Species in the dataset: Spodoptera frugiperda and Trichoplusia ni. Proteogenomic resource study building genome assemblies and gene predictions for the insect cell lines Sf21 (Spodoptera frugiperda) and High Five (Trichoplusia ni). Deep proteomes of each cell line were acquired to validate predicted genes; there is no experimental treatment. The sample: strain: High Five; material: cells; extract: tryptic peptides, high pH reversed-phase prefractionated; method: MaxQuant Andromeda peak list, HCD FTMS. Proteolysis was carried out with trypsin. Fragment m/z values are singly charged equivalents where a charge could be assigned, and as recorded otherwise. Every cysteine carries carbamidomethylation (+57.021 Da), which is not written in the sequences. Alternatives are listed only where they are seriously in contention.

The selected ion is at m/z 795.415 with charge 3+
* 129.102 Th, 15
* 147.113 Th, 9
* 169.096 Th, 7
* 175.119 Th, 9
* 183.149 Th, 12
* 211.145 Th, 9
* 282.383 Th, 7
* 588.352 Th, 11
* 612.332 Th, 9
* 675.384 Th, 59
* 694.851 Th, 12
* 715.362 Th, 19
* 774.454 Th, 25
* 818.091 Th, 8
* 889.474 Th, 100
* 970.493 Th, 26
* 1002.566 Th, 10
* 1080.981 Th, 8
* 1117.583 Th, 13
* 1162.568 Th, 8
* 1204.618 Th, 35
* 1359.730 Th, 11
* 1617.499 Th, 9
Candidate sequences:
* KVASPEPSSSPLSDLDVSNVTVR (probable)
Modified residues: none | Theoretical neutral mass: 2383.2231 Da | Share of listed intensity explained: 71% | From protein: Condensin complex subunit 3 (LOC113502750, A0A7E5WHQ5) | Residues: 1092-1114 | Organism: Trichoplusia ni | Observed mass: 2383.223 Da
Fragment ions:
175.119 → y1+
588.352 → y5+
675.384 → y6+
774.454 → y7+
889.474 → y8+
1002.566 → y9+
1117.583 → y10+
1204.618 → y11+
612.332 → b6+
970.493 → b10+
211.145 → b2-NH3+